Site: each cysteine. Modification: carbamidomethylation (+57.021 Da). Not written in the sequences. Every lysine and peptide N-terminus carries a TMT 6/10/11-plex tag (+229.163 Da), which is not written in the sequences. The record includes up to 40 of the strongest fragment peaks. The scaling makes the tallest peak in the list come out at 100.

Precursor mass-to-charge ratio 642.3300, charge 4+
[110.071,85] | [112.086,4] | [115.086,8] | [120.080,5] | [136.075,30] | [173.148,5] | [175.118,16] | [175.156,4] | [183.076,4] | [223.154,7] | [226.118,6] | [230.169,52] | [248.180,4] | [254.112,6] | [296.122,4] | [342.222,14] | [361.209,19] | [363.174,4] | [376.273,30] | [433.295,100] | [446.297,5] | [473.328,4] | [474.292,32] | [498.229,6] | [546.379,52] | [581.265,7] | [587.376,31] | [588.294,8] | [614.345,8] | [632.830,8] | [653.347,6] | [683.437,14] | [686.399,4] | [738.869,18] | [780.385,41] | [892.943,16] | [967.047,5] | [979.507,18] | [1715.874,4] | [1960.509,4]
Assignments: 376.273 -> y1 +K, 433.295 -> y2 +G, 546.379 -> y3 +I, 683.437 -> y4 +H, 342.222 -> y4++, 361.209 -> b1 +M, 474.292 -> b2 +L, 587.376 -> b3 +I, 979.507 -> b7, 632.830 -> b9++ +ER, 738.869 -> b11++ +PD, 780.385 -> b12-H3PO4++, 892.943 -> b14-H3PO4++, 446.297 -> a2, 226.118 -> internal-PQ, 363.174 -> internal-PQH, 498.229 -> internal-DERP, 110.071 -> imm(H), 112.086 -> imm(R-NH3), 136.075 -> imm(Y), 230.169 -> tag ion
Likeliest peptide: MLIYGGDERPDT(ph)PQHIGK isolated at M+1
Certainty: very strong, 99%
Monoisotopic mass: 2564.2864 Da
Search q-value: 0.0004
From protein: Uncharacterized protein (CHLRE_08g367550v5, A0A2K3DGZ5)
Residues whose order the peaks leave open: Y4-D7, E8-R9, P10-D11, T12-Q14

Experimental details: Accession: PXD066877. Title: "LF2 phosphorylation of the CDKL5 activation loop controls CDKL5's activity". Sample source (organism): Chlamydomonas reinhardtii. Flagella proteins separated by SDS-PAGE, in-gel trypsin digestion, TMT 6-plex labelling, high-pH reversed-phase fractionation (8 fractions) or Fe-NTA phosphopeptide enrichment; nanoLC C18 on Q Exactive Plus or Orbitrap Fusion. Sample details: method: TMT 6-plex, Q Exactive Plus. Digestion protease: trypsin. Ion dissociation was performed by HCD.